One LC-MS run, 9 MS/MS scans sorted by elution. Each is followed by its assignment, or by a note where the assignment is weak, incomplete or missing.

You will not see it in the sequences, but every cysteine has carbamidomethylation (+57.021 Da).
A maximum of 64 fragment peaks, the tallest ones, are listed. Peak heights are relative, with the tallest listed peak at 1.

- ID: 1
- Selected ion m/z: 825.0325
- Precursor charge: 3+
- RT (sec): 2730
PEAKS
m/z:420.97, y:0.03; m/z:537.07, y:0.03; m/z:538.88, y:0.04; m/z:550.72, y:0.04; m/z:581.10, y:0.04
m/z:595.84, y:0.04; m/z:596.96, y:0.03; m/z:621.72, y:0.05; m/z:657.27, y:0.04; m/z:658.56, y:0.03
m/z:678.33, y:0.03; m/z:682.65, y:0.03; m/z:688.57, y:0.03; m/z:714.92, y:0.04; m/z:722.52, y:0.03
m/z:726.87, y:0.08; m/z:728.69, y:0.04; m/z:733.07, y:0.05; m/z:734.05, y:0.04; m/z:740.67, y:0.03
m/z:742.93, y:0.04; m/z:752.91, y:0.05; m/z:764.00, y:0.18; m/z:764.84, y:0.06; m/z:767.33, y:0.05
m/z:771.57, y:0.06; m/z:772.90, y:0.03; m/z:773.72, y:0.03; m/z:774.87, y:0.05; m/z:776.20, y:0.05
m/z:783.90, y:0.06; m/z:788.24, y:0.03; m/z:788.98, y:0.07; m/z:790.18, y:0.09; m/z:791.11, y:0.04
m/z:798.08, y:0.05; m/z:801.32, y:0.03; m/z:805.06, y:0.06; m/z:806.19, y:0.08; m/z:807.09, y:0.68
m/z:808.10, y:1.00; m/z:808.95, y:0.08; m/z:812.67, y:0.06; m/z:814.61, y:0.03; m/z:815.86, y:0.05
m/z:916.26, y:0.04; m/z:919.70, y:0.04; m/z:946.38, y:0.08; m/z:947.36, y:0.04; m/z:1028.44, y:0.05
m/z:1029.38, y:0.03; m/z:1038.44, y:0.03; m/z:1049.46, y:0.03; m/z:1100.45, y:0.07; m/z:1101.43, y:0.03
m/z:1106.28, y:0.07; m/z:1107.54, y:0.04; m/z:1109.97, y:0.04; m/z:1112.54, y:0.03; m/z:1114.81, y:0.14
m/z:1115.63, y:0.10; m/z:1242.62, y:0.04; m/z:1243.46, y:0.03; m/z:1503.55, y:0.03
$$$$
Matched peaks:
808.10: y16-H2O²⁺
764.00: b14²⁺
1114.81: b21²⁺
946.38: y9
1100.45: b9
947.36: y9 iso1
1242.62: b11
1101.43: b9 iso1
1243.46: b11 iso1
1503.55: y15
Top candidate: LEEPQDQEMAAANVDGEQDGTPK picked at isotope +1 [85%]; else something unlisted [15%]
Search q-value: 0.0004

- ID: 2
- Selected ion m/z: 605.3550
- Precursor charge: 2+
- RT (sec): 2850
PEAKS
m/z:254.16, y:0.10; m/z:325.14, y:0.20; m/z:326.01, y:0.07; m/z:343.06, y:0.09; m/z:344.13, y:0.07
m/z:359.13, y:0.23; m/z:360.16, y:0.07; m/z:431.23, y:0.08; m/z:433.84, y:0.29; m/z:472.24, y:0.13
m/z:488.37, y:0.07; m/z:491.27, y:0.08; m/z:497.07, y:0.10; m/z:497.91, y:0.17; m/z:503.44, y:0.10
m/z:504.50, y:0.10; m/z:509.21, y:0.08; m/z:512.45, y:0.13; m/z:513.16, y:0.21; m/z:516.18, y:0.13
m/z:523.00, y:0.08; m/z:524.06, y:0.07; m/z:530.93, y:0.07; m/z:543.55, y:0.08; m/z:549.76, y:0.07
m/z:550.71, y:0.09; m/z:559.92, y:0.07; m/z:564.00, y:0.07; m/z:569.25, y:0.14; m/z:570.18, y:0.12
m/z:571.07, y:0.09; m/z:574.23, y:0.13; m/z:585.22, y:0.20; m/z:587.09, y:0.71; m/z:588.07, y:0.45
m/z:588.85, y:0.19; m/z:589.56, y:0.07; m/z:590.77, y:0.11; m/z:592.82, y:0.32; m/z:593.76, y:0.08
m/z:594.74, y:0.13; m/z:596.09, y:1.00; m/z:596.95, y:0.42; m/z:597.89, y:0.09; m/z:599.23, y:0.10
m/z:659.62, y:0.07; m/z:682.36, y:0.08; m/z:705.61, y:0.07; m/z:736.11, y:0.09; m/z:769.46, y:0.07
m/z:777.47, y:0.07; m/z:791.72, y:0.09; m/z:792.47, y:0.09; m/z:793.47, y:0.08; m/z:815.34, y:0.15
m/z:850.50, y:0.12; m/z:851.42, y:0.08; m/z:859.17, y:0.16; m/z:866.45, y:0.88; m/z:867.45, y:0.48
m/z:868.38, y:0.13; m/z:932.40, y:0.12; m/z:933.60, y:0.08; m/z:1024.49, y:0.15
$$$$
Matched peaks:
596.09: p-H2O²⁺
866.45: y8
867.45: y8 iso1
433.84: y8²⁺
359.13: y3
325.14: b4-H2O
585.22: y5
1024.49: y10
569.25: y11²⁺
472.24: y4
850.50: b9
254.16: b3-H2O
343.06: b4
509.21: b6-H2O
851.42: b9 iso1
682.36: y6
360.16: y3 iso1
769.46: y7
Top candidate: ALSAPSPILPSR picked at isotope +1 [99%]
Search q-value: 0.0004

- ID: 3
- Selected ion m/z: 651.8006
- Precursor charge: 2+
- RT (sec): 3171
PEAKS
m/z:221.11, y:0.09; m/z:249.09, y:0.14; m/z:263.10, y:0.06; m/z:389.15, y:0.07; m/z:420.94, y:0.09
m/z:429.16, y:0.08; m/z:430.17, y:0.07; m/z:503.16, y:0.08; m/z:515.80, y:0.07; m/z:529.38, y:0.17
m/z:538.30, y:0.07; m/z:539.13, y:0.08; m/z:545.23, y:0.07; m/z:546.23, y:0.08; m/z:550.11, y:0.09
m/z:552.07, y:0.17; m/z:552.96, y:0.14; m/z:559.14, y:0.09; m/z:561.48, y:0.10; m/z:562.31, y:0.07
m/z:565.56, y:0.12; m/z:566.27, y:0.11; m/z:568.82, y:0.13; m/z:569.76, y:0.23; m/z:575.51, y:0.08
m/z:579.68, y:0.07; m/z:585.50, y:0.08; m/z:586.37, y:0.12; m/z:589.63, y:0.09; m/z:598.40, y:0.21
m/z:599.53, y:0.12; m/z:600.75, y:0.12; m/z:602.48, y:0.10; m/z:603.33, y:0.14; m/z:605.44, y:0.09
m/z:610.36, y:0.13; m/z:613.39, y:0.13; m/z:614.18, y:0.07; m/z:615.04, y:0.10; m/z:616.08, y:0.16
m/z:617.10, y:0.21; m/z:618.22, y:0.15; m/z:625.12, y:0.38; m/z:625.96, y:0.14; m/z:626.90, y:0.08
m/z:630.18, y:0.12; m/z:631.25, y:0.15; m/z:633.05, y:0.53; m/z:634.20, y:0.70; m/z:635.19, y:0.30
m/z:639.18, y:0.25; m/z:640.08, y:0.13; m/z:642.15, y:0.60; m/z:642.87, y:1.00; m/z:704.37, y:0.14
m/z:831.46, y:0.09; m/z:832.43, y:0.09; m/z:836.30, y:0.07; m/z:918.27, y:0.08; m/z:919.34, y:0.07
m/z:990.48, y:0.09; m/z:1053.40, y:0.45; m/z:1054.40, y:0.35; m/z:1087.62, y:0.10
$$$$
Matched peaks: no ion series assigned
Top candidate: no confident match

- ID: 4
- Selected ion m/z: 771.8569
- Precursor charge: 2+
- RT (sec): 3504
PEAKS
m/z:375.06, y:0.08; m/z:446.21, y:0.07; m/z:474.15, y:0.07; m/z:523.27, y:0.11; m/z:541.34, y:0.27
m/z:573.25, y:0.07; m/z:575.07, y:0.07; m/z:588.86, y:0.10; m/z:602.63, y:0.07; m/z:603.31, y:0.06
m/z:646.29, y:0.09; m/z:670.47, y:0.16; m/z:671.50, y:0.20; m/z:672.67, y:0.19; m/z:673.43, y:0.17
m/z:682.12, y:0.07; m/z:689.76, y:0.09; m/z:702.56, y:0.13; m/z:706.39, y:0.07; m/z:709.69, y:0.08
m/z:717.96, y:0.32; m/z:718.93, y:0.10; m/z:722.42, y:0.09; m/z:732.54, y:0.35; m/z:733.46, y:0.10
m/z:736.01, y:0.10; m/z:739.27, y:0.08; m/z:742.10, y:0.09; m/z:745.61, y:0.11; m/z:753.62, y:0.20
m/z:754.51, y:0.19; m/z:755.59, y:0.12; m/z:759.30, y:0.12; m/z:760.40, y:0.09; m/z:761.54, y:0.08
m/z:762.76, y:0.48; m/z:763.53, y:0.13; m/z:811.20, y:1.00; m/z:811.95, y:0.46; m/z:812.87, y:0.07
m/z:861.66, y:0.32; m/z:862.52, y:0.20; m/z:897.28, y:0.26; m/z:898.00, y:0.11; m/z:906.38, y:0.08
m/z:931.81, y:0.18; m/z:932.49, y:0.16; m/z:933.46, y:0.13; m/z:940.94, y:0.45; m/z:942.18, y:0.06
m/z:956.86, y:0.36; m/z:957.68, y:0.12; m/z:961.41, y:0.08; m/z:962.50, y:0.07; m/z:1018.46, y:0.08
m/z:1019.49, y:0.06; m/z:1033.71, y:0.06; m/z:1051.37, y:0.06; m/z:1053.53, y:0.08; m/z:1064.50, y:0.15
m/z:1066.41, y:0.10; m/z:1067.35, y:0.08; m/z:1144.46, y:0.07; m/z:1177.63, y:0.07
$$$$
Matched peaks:
762.76: p-H2O²⁺
671.50: y11²⁺
702.56: y6
759.30: y7
1066.41: y9
906.38: y8
1067.35: y9 iso1
375.06: y3
1177.63: y10-NH3
573.25: y5
474.15: y4
1051.37: b9-NH3
Top candidate: EAFQCFGEVVEAR picked at isotope +1 [90%]
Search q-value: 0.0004

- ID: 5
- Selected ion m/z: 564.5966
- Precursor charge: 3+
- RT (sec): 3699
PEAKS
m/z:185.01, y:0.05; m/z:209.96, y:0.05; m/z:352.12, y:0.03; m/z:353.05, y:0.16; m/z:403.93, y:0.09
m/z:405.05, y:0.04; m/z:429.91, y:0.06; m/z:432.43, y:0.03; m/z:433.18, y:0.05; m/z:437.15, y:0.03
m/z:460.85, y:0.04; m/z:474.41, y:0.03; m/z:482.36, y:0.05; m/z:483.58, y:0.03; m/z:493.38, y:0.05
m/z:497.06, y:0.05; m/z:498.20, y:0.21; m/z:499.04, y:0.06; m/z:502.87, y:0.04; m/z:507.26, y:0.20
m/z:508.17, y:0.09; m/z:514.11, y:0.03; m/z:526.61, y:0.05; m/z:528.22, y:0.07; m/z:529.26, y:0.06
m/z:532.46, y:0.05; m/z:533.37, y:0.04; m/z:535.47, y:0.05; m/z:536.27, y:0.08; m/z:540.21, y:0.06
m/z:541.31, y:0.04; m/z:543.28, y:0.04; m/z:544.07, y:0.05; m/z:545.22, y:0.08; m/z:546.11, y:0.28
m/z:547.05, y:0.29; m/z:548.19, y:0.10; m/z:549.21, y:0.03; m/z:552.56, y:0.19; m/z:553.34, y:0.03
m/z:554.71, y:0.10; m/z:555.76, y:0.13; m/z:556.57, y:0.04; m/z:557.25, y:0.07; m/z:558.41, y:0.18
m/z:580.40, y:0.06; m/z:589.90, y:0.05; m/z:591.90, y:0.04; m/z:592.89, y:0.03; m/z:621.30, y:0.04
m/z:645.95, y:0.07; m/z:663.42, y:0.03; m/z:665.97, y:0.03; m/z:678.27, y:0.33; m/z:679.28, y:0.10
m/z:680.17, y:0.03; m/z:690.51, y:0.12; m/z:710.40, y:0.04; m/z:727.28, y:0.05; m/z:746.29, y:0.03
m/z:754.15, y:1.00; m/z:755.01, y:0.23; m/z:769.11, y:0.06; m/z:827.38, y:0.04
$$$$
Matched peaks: no ion series assigned
Top candidate: no confident match

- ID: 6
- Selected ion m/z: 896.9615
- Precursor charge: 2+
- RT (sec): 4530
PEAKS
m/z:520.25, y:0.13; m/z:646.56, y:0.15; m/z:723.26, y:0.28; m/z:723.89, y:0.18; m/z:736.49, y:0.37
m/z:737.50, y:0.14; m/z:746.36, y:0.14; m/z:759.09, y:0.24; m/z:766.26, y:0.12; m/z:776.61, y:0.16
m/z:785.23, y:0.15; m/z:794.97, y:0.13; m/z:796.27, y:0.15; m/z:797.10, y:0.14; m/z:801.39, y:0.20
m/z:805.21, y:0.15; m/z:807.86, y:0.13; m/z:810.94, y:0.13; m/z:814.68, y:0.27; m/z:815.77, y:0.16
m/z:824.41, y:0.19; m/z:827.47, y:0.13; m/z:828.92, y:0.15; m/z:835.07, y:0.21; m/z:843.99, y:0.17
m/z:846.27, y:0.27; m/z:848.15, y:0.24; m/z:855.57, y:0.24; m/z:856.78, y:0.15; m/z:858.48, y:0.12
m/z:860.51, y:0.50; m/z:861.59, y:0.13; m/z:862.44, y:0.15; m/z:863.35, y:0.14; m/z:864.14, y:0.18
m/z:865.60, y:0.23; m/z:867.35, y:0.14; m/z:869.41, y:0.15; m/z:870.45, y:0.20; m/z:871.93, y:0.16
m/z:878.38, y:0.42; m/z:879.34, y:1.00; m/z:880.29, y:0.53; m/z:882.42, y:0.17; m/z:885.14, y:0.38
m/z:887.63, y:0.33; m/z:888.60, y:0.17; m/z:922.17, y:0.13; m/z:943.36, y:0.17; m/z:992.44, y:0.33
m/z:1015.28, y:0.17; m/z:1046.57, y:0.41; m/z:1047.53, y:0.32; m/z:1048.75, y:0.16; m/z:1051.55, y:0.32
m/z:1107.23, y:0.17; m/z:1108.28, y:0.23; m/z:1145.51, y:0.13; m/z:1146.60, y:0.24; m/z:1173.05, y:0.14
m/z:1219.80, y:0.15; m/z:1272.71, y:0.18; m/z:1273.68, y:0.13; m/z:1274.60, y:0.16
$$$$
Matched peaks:
860.51: y8
1046.57: y10
887.63: p-H2O²⁺
1146.60: b12
646.56: y6
746.36: b8
861.59: y8 iso1
1145.51: y11
Top candidate: GFSINGAVGEDVVAELSK picked at isotope +1 [55%]; else something unlisted [45%]

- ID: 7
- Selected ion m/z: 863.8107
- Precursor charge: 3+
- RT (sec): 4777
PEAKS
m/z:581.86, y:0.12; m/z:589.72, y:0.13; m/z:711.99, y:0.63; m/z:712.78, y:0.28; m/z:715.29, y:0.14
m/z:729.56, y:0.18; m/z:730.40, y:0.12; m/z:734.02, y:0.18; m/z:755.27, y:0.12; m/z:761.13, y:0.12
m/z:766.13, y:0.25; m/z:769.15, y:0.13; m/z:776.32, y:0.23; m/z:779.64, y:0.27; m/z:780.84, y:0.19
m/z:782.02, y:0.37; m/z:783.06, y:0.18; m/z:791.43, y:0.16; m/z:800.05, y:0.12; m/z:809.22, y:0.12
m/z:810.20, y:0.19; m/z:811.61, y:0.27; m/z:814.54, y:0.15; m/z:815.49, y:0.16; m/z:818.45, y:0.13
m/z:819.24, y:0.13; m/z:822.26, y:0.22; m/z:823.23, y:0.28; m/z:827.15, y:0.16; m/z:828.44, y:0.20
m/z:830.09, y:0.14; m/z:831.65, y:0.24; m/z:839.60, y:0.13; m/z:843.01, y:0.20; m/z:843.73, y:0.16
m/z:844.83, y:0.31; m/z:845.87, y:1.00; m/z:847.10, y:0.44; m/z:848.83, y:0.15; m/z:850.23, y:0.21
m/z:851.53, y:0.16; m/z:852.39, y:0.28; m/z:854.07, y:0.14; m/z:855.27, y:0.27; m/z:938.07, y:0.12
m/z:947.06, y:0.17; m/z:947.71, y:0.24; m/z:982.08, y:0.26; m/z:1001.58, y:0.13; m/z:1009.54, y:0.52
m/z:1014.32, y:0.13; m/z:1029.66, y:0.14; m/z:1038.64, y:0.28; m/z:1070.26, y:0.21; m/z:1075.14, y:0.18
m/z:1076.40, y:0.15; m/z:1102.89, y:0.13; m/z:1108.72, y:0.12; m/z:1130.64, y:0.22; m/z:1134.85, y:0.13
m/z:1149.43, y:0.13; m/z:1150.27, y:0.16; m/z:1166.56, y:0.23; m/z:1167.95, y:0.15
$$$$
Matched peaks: no ion series assigned
Top candidate: no peptide assigned

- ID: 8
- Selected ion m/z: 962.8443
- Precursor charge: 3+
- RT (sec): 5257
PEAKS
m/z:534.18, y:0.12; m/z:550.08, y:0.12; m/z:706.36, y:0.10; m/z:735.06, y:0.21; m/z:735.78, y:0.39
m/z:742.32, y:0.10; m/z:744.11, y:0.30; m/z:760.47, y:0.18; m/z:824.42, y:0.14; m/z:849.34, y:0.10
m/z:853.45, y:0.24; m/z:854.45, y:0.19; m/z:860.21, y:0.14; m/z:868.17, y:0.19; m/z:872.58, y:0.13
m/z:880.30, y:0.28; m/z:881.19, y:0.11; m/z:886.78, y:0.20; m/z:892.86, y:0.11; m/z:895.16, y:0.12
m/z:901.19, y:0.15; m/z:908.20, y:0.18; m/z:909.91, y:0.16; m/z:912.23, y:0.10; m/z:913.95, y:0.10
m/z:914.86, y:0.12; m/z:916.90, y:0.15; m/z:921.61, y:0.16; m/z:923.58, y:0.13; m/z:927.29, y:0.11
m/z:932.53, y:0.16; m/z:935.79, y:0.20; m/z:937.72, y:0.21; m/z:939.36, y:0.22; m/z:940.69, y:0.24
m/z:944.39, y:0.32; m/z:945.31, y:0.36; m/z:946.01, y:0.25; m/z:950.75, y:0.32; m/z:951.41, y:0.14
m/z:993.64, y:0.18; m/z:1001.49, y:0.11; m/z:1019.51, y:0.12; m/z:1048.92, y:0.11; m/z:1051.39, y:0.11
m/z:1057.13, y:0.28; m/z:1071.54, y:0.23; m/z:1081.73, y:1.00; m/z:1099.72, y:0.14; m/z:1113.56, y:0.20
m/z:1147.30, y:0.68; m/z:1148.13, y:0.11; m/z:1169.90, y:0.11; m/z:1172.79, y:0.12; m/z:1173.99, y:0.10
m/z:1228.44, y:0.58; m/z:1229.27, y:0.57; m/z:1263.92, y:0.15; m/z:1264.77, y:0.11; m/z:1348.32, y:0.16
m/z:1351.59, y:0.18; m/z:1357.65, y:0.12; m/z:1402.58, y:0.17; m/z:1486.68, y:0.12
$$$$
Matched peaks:
945.31: y18²⁺
946.01: b19²⁺
735.06: y21³⁺
1099.72: b22²⁺
1001.49: y19²⁺
Top candidate: IFPAGVVSLLSLVM(+15.99)VGGYAHGIMRSSHA picked at isotope +1 [30%]; else IFPAGVVSLLSLVMVGGYAHGIM(+15.99)RSSHA picked at isotope +1 [25%]; else something unlisted [45%]
Too few site-determining ions to place the modification firmly.

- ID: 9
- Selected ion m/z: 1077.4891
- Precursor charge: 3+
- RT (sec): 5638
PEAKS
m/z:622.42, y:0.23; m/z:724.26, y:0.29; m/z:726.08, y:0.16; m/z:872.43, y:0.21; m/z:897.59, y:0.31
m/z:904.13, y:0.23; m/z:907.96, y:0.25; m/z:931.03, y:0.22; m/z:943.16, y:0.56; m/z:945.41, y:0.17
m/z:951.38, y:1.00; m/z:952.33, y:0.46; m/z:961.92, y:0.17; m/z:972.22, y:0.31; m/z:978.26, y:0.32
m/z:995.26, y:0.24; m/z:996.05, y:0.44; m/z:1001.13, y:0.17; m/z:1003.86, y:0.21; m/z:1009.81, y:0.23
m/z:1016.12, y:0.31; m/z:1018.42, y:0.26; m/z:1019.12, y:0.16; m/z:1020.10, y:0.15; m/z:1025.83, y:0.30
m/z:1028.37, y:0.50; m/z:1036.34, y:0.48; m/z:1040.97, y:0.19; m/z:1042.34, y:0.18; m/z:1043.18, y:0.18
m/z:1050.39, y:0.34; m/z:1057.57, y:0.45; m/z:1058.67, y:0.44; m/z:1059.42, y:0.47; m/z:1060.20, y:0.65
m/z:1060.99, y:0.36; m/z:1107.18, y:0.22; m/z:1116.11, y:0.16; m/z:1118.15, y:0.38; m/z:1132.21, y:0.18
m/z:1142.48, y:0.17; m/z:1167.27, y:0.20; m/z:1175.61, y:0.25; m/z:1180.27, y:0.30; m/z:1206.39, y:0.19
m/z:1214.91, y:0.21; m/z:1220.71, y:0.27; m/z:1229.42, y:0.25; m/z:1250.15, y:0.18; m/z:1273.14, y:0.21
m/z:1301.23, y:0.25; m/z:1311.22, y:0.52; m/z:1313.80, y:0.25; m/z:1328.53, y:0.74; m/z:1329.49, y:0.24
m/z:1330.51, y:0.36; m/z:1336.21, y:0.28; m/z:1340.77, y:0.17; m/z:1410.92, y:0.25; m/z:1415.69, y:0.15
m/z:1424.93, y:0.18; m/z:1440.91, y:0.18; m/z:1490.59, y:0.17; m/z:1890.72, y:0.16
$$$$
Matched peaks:
951.38: y18²⁺
1328.53: b13
1036.34: y20²⁺
1229.42: b12
907.96: y17²⁺
1329.49: b13 iso1
622.42: y6
1214.91: y24²⁺
872.43: y16²⁺
1001.13: y19²⁺
1415.69: b14
Top candidate: EVEDSELADVAAVSAGNNYEIGNM(+15.99)IADAMSK picked at isotope +1 [70%]; else EVEDSELADVAAVSAGNNYEIGNMIADAM(+15.99)SK picked at isotope +1 [20%]
Too few site-determining ions to place the modification firmly.

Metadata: Only two runs are present: one labelled as a control and one labelled 'PDSSalt', probably a salt treatment or a different sample type. Peptides were produced with trypsin as the protease. Tandem mass spectra were obtained by CID. Expect fragment mass errors of up to 0.5 m/z.